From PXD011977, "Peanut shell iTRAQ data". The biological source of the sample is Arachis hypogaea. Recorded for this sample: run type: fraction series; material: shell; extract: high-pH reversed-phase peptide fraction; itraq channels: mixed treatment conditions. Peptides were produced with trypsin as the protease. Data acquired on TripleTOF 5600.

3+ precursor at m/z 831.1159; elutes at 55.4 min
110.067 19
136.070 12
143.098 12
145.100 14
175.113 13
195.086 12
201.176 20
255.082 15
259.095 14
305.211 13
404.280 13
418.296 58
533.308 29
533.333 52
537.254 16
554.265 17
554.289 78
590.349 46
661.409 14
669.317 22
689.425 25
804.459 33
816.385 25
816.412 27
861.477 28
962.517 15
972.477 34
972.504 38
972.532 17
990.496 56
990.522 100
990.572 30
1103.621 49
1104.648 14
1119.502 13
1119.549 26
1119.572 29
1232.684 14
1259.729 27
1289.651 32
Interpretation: [iTRAQ8plex]-IDGVDGEIVGLFGVFDGHGGAR [very high]
PTMs: an iTRAQ 8-plex tag on the N-terminus
Share of listed intensity explained: 56%
Neutral mass: 2490.326 Da
Residues whose order the peaks leave open: G10-L11, G13-V14, G17-R22
Peak assignments: b1 418.296, b2 533.333, y6-NH3 537.254, y6 554.289, b3 590.349, y7 669.317, b4 689.425, b5 804.459, y8 816.385, b6 861.477, a7 962.517, y10 972.477, b7-H2O 972.504, b7 990.496, b8 1103.621, y11 1119.549, y13 1289.651